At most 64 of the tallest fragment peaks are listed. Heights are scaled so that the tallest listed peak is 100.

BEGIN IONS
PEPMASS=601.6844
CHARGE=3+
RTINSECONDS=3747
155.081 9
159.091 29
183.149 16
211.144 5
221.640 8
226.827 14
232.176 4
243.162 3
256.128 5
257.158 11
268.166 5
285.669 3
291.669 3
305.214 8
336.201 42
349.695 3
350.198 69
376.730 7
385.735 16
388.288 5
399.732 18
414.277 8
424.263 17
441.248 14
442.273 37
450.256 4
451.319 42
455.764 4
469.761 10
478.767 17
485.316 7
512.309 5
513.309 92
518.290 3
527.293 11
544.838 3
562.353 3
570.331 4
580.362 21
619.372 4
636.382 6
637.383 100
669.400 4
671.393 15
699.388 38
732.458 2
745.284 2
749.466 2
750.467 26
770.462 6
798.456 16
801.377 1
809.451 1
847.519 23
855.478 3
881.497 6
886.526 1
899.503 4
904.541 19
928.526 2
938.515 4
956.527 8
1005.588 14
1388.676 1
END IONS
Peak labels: int GP (155.081), imm(W) (159.091), int PL-CO (183.149), int PL (211.144), b1 2+ (221.640), int TGP (256.128), b2 2+ (257.158), int GPL (268.166), intact tag (305.214), b3 2+ (350.198), b4 2+ (399.732), a1 (414.277), y5 2+ (424.263), b5-H2O 2+ (441.248), b1 (442.273), b5 2+ (450.256), y1 (451.319), b6-H2O 2+ (469.761), b6 2+ (478.767), a2 (485.316), b2 (513.309), b7-H2O 2+ (518.290), b7 2+ (527.293), y2-H2O (562.353), y2 (580.362), y3-H2O (619.372), y3 (637.383), a3 (671.393), b3 (699.388), y4-H2O (732.458), y4 (750.467), a4 (770.462), b4 (798.456), y5 (847.519), b5-H2O (881.497), y6-H2O (886.526), b5 (899.503), y6 (904.541), a6 (928.526), b6-H2O (938.515), b6 (956.527), y7 (1005.588)
Candidates, best first:
1) (tmtpro)-HAWVTGPLGEK(tmtpro)	99%
Molecular formula: C71[13C]14H133N17[15N]4O21; Calculated monoisotopic mass: 1802.0336 Da; Precursor mass error: -1.2 ppm; Bonds covered: 10 of 10; Stretches of unproven order: none

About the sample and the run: Protein cleavage by trypsin. For these measurements the instrument was Orbitrap Fusion Lumos.